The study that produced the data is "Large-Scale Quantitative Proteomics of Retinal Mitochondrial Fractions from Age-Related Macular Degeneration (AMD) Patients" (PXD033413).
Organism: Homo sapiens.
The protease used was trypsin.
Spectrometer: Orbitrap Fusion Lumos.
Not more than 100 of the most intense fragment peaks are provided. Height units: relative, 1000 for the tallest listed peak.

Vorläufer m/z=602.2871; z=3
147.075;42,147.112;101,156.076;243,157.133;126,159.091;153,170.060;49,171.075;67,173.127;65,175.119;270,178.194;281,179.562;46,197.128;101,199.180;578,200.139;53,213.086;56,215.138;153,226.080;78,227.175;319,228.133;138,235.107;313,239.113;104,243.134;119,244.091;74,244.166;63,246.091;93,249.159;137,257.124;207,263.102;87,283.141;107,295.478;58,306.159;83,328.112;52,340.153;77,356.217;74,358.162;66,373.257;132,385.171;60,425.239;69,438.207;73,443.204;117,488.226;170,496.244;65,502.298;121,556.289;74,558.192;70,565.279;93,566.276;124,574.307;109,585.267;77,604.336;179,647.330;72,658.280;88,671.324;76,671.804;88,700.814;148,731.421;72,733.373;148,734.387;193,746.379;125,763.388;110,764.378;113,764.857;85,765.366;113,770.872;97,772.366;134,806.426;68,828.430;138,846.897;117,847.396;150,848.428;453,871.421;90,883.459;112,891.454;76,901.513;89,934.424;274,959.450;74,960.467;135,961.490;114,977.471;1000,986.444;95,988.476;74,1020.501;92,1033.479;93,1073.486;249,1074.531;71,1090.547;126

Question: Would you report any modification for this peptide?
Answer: Negative.

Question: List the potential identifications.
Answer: {"IYSRPDDSVSELWTH": "secure"}

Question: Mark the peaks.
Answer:
156.076 → y(1)
159.091 → W immonium
239.113 → y(2)-H2O
249.159 → a(2)
257.124 → y(2)
443.204 → y(3)
556.289 → y(4)
764.857 → y(13)++
765.366 → y(13)++ 13C
772.366 → y(6)
847.396 → b(7)
871.421 → y(7)
934.424 → b(8)
1033.479 → b(9)
1073.486 → y(9)

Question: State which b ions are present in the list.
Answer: b7, b8 and b9.

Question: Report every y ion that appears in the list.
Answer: y1, y2, y3, y4, y6, y7, y9 and y13.